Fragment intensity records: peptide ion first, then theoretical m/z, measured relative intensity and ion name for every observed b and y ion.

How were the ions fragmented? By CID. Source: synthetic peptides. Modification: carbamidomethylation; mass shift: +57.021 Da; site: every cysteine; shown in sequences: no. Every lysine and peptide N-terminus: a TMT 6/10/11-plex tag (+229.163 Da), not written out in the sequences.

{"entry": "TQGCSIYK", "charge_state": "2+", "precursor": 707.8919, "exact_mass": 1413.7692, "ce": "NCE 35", "mz_array": [331.218,376.276,459.276,516.298,539.339,652.423,676.329,739.455,763.361,876.445,899.486,956.507,1039.508,1084.566], "intensity_array": [4.0,8.0,4.0,3.0,13.0,5.0,100.0,7.0,4.0,9.0,3.0,11.0,6.0,6.0], "label": ["b_1","y_1","b_2","b_3","y_2","y_3","b_4","y_4","b_5","b_6","y_5","y_6","b_7","y_7"]}

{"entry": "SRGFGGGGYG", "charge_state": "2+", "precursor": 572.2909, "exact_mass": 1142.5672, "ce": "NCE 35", "mz_array": [239.103,296.124,317.202,353.146,367.711,396.222,410.167,414.193,453.243,467.188,473.303,530.325,534.775,614.257,671.278,677.393,734.415,791.436,827.379,848.458,905.479], "intensity_array": [17.0,3.0,4.0,6.0,7.0,10.0,2.0,2.0,71.0,6.0,16.0,9.0,100.0,4.0,4.0,5.0,6.0,6.0,6.0,9.0,38.0], "label": ["y_2","y_3","b_1","y_4","b_5^2","b_6^2","y_5","y_9^2","b_8^2","y_6","b_2","b_3","b_9^2","y_7","y_8","b_4","b_5","b_6","y_9","b_7","b_8"]}

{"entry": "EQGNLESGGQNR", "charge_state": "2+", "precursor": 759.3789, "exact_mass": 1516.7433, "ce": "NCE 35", "mz_array": [289.162,359.213,417.220,474.242,487.271,516.247,531.263,544.293,618.295,658.336,747.338,771.420,860.422,900.462,974.465,987.494,1031.486,1044.516,1101.537,1159.545,1229.596,1343.639], "intensity_array": [2.0,29.0,2.0,4.0,21.0,2.0,11.0,10.0,82.0,43.0,11.0,33.0,15.0,100.0,9.0,24.0,36.0,12.0,10.0,29.0,15.0,21.0], "label": ["y_2","b_1","y_3","y_4","b_2","y_10^2","y_5","b_3","y_6","b_4","y_7","b_5","y_8","b_6","y_9","b_7","y_10","b_8","b_9","y_11","b_10","b_11"]}

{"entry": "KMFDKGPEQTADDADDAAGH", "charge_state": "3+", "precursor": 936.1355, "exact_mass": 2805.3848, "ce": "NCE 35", "mz_array": [284.135,355.172,433.272,470.199,490.786,585.226,587.428,656.263,658.255,669.415,697.925,706.782,718.469,735.292,746.452,771.290,810.973,865.537,875.002,886.317,913.921,925.526,957.354,961.045,971.435,980.564,1018.558,1044.969,1058.402,1076.072,1110.489,1111.590,1169.104,1186.461,1226.617,1262.136,1297.654,1315.503,1326.165,1337.822,1394.843,1412.556,1469.578,1620.939,1826.835], "intensity_array": [3.0,8.0,1.0,11.0,11.0,3.0,8.0,20.0,2.0,9.0,8.0,2.0,22.0,2.0,3.0,18.0,30.0,21.0,21.0,8.0,25.0,2.0,3.0,14.0,2.0,65.0,93.0,3.0,6.0,100.0,6.0,11.0,82.0,2.0,96.0,46.0,74.0,3.0,79.0,3.0,3.0,2.0,2.0,2.0,3.0], "label": ["y_3","y_4","b_3^2","y_5","b_4^2","y_6","b_1","y_7","y_13^2","b_5^2","b_6^2","y_14^2","b_2","y_15^2","b_7^2","y_8","b_8^2","b_3","b_9^2","y_9","y_16^2","b_10^2","y_10","b_11^2","y_17^2","b_4","b_12^2","y_18^2","y_11","b_13^2","y_19^2","b_14^2","b_15^2","y_12","b_16^2","b_17^2","b_18^2","y_13","b_19^2","b_5","b_6","y_14","y_15","b_8","y_16"]}

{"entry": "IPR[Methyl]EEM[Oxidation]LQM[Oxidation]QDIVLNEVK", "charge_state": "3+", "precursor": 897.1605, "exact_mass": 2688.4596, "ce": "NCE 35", "mz_array": [343.254,370.237,376.276,416.260,434.758,475.344,508.276,564.818,604.387,628.847,643.880,702.365,717.397,718.430,739.466,766.394,781.427,823.908,831.514,837.969,868.509,880.450,911.486,929.984,930.582,986.526,1015.544,1043.666,1108.069,1125.587,1128.628,1157.603,1158.693,1174.114,1256.687,1286.752,1403.722,1433.787,1646.808,1759.892], "intensity_array": [12.0,1.0,26.0,1.0,5.0,33.0,2.0,1.0,20.0,12.0,1.0,9.0,5.0,65.0,3.0,12.0,2.0,98.0,78.0,3.0,7.0,45.0,1.0,50.0,100.0,51.0,3.0,60.0,40.0,16.0,4.0,29.0,17.0,27.0,7.0,5.0,2.0,2.0,1.0,1.0], "label": ["b_1","b_4^2","y_1","y_5^2","b_5^2","y_2","b_6^2","b_7^2","y_3","b_8^2","y_9^2","b_9^2","y_10^2","y_4","b_4","b_10^2","y_11^2","b_11^2","y_5","y_12^2","b_5","b_12^2","y_13^2","b_13^2","y_6","b_14^2","b_6","y_7","b_16^2","y_16^2","b_7","b_17^2","y_8","y_17^2","b_8","y_9","b_9","y_10","b_11","b_12"]}

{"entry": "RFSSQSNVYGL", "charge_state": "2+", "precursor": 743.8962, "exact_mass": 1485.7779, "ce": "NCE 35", "mz_array": [352.187,386.271,461.751,518.772,533.340,565.298,568.307,620.372,649.838,652.330,678.349,707.404,835.462,922.494,1036.537,1135.606,1298.669,1355.691], "intensity_array": [4.0,3.0,2.0,64.0,2.0,2.0,83.0,2.0,100.0,1.0,74.0,3.0,4.0,3.0,11.0,21.0,2.0,1.0], "label": ["y_3","b_1","b_6^2","b_7^2","b_2","y_5","b_8^2","b_3","b_9^2","y_6","b_10^2","b_4","b_5","b_6","b_7","b_8","b_9","b_10"]}

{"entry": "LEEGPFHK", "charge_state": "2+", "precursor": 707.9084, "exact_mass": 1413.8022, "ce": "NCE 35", "mz_array": [343.254,376.276,379.232,407.742,472.297,513.335,520.274,536.785,601.339,658.361,660.403,755.414,757.456,814.477,902.482,943.520,1039.541,1072.562], "intensity_array": [24.0,68.0,1.0,2.0,51.0,39.0,3.0,5.0,83.0,43.0,10.0,4.0,35.0,100.0,29.0,34.0,39.0,26.0], "label": ["b_1","y_1","y_4^2","y_5^2","b_2","y_2","b_7^2","y_7^2","b_3","b_4","y_3","b_5","y_4","y_5","b_6","y_6","b_7","y_7"]}

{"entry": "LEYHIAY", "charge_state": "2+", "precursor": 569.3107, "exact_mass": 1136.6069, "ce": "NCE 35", "mz_array": [182.081,253.118,366.202,386.713,443.255,472.297,478.774,503.261,635.360,666.325,772.419,885.503], "intensity_array": [2.0,3.0,3.0,82.0,70.0,12.0,100.0,2.0,8.0,5.0,28.0,4.0], "label": ["y_1","y_2","y_3","b_4^2","b_5^2","b_2","b_6^2","y_4","b_3","y_5","b_4","b_5"]}

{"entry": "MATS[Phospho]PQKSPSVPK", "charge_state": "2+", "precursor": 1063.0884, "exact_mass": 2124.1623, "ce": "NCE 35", "mz_array": [361.211,376.276,432.248,473.328,533.295,572.397,600.889,641.835,659.429,664.919,700.294,713.445,733.878,756.482,797.347,826.928,843.514,847.468,875.454,882.987,925.405,1200.772,1282.663,1369.695,1425.883,1466.748,1553.780,1652.848,1764.966], "intensity_array": [7.0,14.0,8.0,100.0,4.0,5.0,2.0,2.0,7.0,2.0,2.0,16.0,2.0,54.0,3.0,5.0,27.0,3.0,25.0,4.0,6.0,9.0,16.0,4.0,74.0,2.0,2.0,20.0,2.0], "label": ["b_1","y_1","b_2","y_2","b_3","y_3","y_7^2","b_7^2","y_4","y_8^2","b_4","y_9^2","b_9^2","y_5","b_5","b_11^2","y_6","y_11^2","b_12^2","y_12^2","b_6","y_7","b_7","b_8","y_9","b_9","b_10","b_11","y_12"]}

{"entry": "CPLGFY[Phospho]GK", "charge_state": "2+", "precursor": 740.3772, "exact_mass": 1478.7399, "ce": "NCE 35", "mz_array": [376.276,390.201,433.297,440.712,487.254,497.254,545.780,600.338,657.359,676.327,804.428,823.395,880.417,993.501,1047.457,1090.554,1104.479], "intensity_array": [35.0,100.0,31.0,3.0,5.0,5.0,20.0,46.0,10.0,85.0,14.0,11.0,68.0,14.0,4.0,95.0,14.0], "label": ["y_1","b_1","y_2","y_5^2","b_2","y_6^2","y_7^2","b_3","b_4","y_3","b_5","y_4","y_5","y_6","b_6","y_7","b_7"]}

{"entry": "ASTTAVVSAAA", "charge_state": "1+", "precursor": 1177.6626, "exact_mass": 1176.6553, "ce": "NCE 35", "mz_array": [388.239,489.287,590.335,661.372,760.440,859.509,946.541,1017.578,1088.615], "intensity_array": [1.0,5.0,15.0,47.0,82.0,98.0,44.0,37.0,100.0], "label": ["b_2","b_3","b_4","b_5","b_6","b_7","b_8","b_9","b_10"]}